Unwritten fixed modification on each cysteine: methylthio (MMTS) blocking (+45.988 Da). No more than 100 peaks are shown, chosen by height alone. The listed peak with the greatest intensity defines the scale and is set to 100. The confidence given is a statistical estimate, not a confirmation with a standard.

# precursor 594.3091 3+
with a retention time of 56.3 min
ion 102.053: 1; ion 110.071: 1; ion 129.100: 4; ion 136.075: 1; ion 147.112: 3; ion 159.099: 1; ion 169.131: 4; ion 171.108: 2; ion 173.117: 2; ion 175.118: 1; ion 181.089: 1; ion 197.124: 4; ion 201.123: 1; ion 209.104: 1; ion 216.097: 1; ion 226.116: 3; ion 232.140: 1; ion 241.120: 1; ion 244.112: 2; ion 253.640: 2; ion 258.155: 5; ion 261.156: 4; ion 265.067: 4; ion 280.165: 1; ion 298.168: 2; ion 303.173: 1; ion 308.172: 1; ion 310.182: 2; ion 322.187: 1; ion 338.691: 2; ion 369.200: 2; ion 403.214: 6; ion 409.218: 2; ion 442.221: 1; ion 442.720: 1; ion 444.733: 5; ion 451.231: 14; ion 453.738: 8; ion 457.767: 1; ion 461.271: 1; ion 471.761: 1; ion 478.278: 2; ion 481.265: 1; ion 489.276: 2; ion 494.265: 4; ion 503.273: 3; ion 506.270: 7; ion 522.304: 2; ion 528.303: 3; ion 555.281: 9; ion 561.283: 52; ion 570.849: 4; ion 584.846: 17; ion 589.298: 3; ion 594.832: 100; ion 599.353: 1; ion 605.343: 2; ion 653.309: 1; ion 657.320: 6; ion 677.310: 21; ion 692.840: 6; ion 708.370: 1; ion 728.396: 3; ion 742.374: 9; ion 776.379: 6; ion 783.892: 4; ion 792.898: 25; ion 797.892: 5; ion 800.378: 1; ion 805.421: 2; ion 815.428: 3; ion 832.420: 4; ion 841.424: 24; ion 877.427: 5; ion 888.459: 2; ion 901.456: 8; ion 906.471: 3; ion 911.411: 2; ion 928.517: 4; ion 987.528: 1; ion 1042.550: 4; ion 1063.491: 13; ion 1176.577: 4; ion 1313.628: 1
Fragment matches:
mz,ion
147.112,y1+ +K
677.310,y6+
776.379,y7+ +V
877.427,y8+ +T
1176.577,y11+ +VAE
1313.628,y12+ +H
657.320,y12++
692.840,y13++ +A
742.374,y14++ +V
792.898,y15++ +T
841.424,y16++ +P
561.283,y16+++
605.343,b6+
303.173,b6++
503.273,b10++
783.892,y15-H2O++
832.420,y16-H2O++
280.165,b3-H2O+
987.528,b10-H2O+
494.265,b10-H2O++
169.131,a2+
308.172,int VAH
409.218,int TVAH
506.270,int PTVAH
110.071,imm(H)
ID: VPTVAHVAETVGDEQTK - 99%
PTMs: none
Matched intensity: 41%
Cleavages seen: 10 of 16
From protein: Uncharacterized protein (PSON_ATCC_30995.1.T0110474, A0A8S1KU80)
Protein positions: 1859-1875
Order not fixed by the main ion series: V7-E9, G12-T16

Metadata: Enzyme used for proteolysis: trypsin. Recorded on LTQ Orbitrap Elite.